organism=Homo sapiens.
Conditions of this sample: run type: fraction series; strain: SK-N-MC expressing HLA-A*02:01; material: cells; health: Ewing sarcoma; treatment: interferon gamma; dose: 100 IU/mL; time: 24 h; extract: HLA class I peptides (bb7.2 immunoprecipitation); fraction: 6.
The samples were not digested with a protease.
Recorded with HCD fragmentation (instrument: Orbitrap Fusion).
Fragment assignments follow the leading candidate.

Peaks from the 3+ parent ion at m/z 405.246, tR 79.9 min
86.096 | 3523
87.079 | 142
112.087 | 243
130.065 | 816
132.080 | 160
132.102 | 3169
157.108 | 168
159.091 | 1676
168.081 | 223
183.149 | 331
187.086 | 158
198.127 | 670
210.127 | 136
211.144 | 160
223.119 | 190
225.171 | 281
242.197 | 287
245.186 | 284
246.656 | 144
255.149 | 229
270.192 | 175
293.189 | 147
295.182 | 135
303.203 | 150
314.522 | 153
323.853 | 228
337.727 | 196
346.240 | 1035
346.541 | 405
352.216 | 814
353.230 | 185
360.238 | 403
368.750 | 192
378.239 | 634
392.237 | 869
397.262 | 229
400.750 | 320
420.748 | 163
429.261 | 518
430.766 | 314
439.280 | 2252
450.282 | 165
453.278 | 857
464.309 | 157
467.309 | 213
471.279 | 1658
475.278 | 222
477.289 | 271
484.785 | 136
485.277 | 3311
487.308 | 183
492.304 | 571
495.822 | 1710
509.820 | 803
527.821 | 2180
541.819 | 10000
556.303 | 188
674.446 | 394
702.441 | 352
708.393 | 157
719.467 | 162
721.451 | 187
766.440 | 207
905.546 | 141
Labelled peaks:
132.102	y1 +L
245.186	y2 +L
270.192	b2 +RL
392.237	b6 2+
485.277	b7 2+ +W
541.819	b8 2+ +L
353.230	b3-CH4SO
556.303	b4-NH3
719.467	b6-CH4SO
766.440	b6-NH3
905.546	b7-CH4SO
242.197	a2
183.149	int(PL-CO)
211.144	int(PL)
86.096	immonium L/I
112.087	immonium R-NH3
159.091	immonium W
Putative peptide: RLM[Oxidation]RPLWLL [99%]
Intensity explained: 53%; Protein match: Sodium/hydrogen exchanger 6 (SLC9A6, Q92581); Species: Homo sapiens; Neutral mass: 1212.716 Da